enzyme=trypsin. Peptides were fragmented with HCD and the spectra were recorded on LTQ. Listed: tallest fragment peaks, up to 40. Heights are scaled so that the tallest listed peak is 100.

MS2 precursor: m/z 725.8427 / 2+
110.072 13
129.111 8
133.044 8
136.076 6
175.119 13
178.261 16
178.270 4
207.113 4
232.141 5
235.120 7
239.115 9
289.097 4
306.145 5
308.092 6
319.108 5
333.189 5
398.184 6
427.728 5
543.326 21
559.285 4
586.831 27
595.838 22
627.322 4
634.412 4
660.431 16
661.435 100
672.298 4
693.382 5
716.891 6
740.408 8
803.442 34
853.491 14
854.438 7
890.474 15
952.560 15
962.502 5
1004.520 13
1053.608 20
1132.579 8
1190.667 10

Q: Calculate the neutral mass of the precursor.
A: 1449.671 Da, where the mass equals 2 times (m/z − 1.00728).

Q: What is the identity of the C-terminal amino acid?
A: It is arginine (R).

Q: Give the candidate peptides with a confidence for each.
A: TGC[+57.0215]QNSPYPLTGR (secure, 99%)

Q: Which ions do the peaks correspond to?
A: 175.119: y1, 232.141: y2, 333.189: y3, 543.326: y5, 803.442: y7, 890.474: y8, 1004.520: y9, 1132.579: y10, 319.108: b3, 133.044: imm C(cam), 136.076: imm Y

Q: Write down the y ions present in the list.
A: y1, y2, y3, y5, y7, y8, y9 and y10.

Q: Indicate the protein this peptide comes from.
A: Hypothetical conserved protein (RHE_PD00032, Q8KKW2), residues 68 to 80.